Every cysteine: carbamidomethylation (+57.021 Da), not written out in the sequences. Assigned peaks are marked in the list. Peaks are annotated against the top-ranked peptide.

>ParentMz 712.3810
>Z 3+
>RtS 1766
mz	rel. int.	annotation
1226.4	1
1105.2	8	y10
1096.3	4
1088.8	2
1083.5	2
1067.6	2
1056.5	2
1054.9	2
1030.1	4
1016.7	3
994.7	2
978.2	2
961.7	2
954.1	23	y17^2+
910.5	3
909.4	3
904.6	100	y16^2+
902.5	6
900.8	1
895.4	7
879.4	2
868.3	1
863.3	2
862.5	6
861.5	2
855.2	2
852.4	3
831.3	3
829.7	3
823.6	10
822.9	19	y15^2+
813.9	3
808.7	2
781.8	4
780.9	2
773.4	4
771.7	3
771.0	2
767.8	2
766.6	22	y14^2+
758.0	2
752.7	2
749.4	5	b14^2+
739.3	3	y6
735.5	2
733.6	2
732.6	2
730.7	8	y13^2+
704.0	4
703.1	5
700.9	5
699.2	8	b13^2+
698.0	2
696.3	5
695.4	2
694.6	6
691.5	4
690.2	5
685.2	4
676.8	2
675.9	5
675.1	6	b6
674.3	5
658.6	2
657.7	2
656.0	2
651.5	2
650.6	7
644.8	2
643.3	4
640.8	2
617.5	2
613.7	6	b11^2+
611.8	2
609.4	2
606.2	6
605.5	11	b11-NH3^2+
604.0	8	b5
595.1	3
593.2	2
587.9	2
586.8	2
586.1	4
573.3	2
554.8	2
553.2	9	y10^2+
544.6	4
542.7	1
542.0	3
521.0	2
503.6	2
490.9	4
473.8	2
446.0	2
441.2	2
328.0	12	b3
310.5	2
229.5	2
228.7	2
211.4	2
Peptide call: NNVYIALNKPVGITCTTEK
Assignment confidence: high
Formula: C93H155N25O30S | Monoisotopic mass: 2134.1092 Da | Error: +5.6 ppm | From protein: Pseudouridine synthase (C8U37_11830, A0A2T5IEI8) | Position in protein: 58-76 | Organism: Trichococcus patagoniensis | Precursor neutral mass: 2134.121 Da | Stretches of unproven order: L7-K9, P10-V11, G12-I13, C15-K19

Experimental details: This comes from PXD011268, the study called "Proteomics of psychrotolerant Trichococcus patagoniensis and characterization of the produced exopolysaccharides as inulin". Source organism: Trichococcus patagoniensis. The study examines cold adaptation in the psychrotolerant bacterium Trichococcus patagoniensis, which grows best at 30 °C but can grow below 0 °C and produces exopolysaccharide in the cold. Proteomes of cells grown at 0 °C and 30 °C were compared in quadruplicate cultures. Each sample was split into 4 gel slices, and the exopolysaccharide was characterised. Recorded for this sample: strain: DSM 18806T; material: cells; treatment: growth at 30 °C; extract: French press lysate, in-gel tryptic digest; fraction: gel slice c. Proteins were subjected to digestion with trypsin. Spectra from LTQ Orbitrap, fragmentation method CID. Expect fragment mass errors of up to 0.5 m/z.